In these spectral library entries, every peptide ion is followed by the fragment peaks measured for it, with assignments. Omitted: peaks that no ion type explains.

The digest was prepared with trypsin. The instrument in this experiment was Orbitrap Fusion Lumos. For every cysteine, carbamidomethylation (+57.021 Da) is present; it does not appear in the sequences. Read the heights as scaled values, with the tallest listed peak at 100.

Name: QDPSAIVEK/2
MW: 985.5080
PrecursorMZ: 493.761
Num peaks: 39
101.0709 5 a1
102.0549 2 Imm-E
129.1021 10 y1-H2O
130.0862 7 y1-NH3
147.1127 15 y1
157.0969 6 internal PS-CO
157.1333 2 internal AI-CO
167.0816 3 internal PS-H2O
185.0918 5 internal PS
185.1279 2 internal AI
201.1240 1 internal VE-CO
216.0976 10 a2
226.0819 17 b2-H2O
227.0655 13 b2-NH3
229.1180 2 internal VE
238.1179 5 internal PSA-H2O
244.0924 13 b2
256.1287 10 internal PSA
258.1446 13 y2-H2O
272.1600 4 internal SAI
276.1548 14 y2
324.1185 1 b3-NH3
369.2134 18 internal PSAI
375.2229 21 y3
411.1505 3 b4-NH3
468.2810 10 internal PSAIV
481.2024 8 b5-H2O
482.1891 4 b5-NH3
488.3071 11 y4
559.3435 14 y5
594.2853 13 b6-H2O
597.3245 5 internal PSAIVE
628.3638 3 y6-H2O
646.3758 30 y6
693.3563 6 b7-H2O
725.4177 4 y7-H2O
743.4285 100 y7
822.3998 3 b8-H2O
858.4540 4 y8
P(correct): 99%

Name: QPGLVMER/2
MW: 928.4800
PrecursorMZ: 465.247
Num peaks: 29
101.0707 2 a1
104.0527 3 Imm-M
143.1177 37 internal GL-CO
155.0814 2 internal PG
158.0923 2 y1-NH3
171.1126 4 internal GL
175.1187 37 y1
208.1077 37 b2-H2O
209.0917 29 b2-NH3
226.1187 2 b2
231.1155 2 internal VM
233.0951 2 internal ME-CO
261.0896 5 internal ME
265.1276 2 b3-H2O
270.1808 3 internal GLV
287.1331 6 y2-NH3
304.1611 10 y2
378.2112 2 b4-H2O
379.1968 10 b4-NH3
418.1749 7 y3-NH3
435.2008 66 y3
477.2797 6 b5-H2O
517.2435 3 y4-NH3
534.2692 83 y4
608.3215 4 b6-H2O
647.3503 4 y5
704.3739 100 y6
737.3619 6 b7-H2O
801.4296 13 y7
P(correct): 99%

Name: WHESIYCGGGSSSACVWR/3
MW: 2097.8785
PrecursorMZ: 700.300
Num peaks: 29
102.0549 21 Imm-E
110.0705 9 Imm-H
133.0427 35 Imm-C(cam)
136.0755 80 Imm-Y
159.0912 10 Imm-W
175.1184 26 y1
324.1440 43 b2
344.1706 13 y2-NH3
361.1990 35 y2
453.1860 28 b3
460.2669 29 y3
522.2134 12 b4-H2O
540.2168 20 b4
620.2949 69 y4
625.3066 13 a5
635.2917 39 b5-H2O
653.3039 40 b5
691.3318 63 y5
778.3651 64 y6
788.3693 15 a6
798.3562 9 b6-H2O
816.3640 34 b6
865.3990 100 y7
952.4249 38 y8
1009.4456 39 y9
1066.4729 34 y10
1105.4863 13 y11-H2O
1123.4901 81 y11
1147.4573 11 b10
P(correct): 99%

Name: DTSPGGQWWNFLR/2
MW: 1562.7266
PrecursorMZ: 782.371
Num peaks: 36
127.0862 2 internal PG-CO
155.0813 7 internal PG
157.0967 5 internal SP-CO
159.0908 3 Imm-W
175.1187 15 y1
185.0915 3 internal SP
189.0862 5 a2
199.0710 24 b2-H2O
212.1029 7 internal PGG
217.0817 4 b2
224.1028 4 internal SPG-H2O
242.1137 2 internal SPG
271.1757 2 y2-NH3
286.1025 11 b3-H2O
288.2013 7 y2
340.1608 17 internal PGGQ
372.1642 2 internal GQW
435.2716 9 y3
448.1956 2 internal WNF
526.2399 4 internal PGGQW
532.2857 3 y4-NH3
549.3132 23 y4
712.3143 3 internal PGGQWW
718.3722 2 y5-NH3
735.3922 41 y5
904.4529 3 y6-NH3
921.4709 56 y6
1032.5070 4 y7-NH3
1049.5352 11 y7
1089.5237 3 y8-NH3
1106.5516 27 y8
1146.5507 4 y9-NH3
1163.5709 50 y9
1243.5981 9 y10-NH3
1260.6241 100 y10
1347.6604 2 y11
P(correct): 99%

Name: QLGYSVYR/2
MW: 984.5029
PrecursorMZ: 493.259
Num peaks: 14
101.0706 2 a1
136.0755 41 Imm-Y
175.1189 15 y1
214.1546 21 a2
224.1389 10 b2-H2O
225.1232 8 b2-NH3
242.1502 3 b2
321.1561 7 y2-NH3
338.1820 11 y2
437.2506 9 y3
524.2828 61 y4
687.3455 9 y5
744.3667 100 y6
857.4462 7 y7
P(correct): 99%